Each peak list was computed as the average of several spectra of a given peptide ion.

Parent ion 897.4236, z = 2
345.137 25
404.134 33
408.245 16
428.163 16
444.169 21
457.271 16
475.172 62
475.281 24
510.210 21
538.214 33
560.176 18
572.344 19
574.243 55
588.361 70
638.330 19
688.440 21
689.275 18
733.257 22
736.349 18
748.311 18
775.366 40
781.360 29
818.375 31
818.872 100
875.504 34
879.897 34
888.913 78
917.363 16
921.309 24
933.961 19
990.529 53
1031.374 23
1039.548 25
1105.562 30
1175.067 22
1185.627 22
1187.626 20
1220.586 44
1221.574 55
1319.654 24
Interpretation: ASSGGDVDDDSTVLQTVK (probable)
Modified residues: none
Explained intensity: 47%
Bonds covered: 8 of 17
Fragment annotation:
ion	m/z
y(4)	475.281
y(5)	588.361
y(8)	875.504
y(9)	990.529
y(10)	1105.562
y(11)	1220.586
y(12)	1319.654
y(16)++	818.375
b(6)	475.172
b(7)	574.243
b(8)	689.275
y(4)-H2O	457.271
parent-NH3++	888.913
y(11) isotope	1221.574

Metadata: Taxonomy: Zea mays. Fragmentation mode: CID.